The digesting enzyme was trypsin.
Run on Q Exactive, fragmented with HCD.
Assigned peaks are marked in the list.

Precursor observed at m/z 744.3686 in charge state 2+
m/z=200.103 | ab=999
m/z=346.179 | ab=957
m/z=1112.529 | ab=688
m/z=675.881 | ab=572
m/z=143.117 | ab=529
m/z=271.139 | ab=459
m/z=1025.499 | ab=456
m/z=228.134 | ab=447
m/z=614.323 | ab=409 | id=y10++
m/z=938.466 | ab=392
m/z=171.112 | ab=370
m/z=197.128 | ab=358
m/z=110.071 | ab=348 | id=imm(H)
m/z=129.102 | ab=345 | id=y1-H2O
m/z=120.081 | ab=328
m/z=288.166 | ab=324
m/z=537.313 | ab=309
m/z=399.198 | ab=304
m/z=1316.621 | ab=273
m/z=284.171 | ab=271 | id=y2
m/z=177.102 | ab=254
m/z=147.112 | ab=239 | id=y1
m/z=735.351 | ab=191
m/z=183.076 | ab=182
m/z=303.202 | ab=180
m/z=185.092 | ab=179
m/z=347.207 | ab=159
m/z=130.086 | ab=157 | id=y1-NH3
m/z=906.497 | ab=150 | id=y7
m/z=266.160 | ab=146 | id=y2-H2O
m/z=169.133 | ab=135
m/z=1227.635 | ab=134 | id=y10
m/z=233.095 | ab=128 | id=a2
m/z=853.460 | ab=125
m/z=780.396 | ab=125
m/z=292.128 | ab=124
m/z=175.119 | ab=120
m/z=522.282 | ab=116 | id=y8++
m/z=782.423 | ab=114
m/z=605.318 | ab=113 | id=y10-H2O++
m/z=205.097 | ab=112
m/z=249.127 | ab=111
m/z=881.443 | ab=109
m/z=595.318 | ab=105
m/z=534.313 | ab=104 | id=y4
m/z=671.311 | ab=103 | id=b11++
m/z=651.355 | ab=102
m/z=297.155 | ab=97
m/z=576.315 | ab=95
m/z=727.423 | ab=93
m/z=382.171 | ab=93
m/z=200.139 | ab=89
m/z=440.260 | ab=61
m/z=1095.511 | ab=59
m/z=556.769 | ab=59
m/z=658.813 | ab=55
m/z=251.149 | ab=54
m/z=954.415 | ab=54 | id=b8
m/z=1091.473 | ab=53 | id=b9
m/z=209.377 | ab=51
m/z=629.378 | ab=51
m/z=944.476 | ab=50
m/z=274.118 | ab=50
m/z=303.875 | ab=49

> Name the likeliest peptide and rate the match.
  EMPSHC(cam)LVHLHK: 90%

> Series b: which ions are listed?
b8, b9 and b11.

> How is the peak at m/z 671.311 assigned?
The ion b11++ accounts for m/z 671.311: the first 11 residues (EMPSHCLVHLH), charge 2+.